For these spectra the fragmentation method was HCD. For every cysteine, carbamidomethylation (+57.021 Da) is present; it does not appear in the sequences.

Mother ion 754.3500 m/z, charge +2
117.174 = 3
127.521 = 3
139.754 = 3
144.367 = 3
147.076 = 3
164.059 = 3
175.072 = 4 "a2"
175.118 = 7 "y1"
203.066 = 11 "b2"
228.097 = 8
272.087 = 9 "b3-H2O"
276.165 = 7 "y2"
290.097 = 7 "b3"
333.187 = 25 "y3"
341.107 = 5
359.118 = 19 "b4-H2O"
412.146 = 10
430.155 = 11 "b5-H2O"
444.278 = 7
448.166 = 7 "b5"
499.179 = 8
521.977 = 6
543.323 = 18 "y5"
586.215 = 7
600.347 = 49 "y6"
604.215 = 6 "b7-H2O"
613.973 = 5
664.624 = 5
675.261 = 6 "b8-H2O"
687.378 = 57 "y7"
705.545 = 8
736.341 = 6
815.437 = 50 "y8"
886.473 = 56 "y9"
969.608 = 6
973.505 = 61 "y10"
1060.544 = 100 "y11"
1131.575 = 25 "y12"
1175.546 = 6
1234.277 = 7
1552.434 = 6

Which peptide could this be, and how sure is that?
SDSSASSAQSGPLGTR, probability 90%